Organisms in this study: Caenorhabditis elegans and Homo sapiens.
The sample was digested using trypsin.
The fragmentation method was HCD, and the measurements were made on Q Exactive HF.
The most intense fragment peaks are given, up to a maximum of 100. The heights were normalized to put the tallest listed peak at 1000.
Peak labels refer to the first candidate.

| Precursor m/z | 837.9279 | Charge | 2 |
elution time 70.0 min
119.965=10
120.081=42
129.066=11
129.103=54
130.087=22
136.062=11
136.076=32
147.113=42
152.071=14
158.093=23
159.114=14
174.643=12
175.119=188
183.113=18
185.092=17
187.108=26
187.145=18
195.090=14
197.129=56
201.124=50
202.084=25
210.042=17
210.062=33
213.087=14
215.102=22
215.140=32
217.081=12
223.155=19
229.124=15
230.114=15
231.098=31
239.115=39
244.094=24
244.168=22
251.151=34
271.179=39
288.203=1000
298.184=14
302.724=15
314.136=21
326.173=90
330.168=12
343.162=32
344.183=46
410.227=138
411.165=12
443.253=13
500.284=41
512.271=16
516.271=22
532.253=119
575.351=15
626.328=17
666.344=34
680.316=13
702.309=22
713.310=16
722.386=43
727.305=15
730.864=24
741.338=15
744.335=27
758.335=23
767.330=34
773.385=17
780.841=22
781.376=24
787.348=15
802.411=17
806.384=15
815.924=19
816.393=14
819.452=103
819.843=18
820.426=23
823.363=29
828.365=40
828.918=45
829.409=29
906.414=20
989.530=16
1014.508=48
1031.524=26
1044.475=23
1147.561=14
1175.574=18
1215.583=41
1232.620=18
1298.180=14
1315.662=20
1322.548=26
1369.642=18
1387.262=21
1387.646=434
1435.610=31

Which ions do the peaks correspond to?
175.119: y1 | 288.203: y2 | 500.284: y4 | 819.452: y6 | 1031.524: y8 | 516.271: y8(2+) | 1232.620: y10 | 666.344: y11(2+) | 730.864: y12(2+) | 781.376: y13(2+) | 215.140: b2 | 344.183: b3 | 443.253: b4 | 1175.574: b10 | 1387.646: b12 | 158.093: y1-17 | 271.179: y2-17 | 802.411: y6-17 | 1014.508: y8-17 | 1215.583: y10-17 | 197.129: b2-18 | 326.173: b3-18 | 512.271: b5-18 | 1369.642: b12-18 | 187.145: a2 | 828.918: prec-18(2+) | 829.409: prec-17(2+) | 159.114: int. VS-28 | 185.092: int. PD-28 | 187.108: int. VS | 202.084: int. SN | 213.087: int. PD | 231.098: int. TE | 330.168: int. TEV | 532.253: int. PDYR | 744.335: int. PDYRPD | 136.076: immonium Y

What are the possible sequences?
1. ITEVSNPDYRPDIR - 0.99

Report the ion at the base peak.
m/z: 288.203 | Ion: y2 | Description: the last 2 residues (IR), charge 1+

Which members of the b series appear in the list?
b2, b3, b4, b10 and b12.

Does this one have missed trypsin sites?
Missed sites: 0.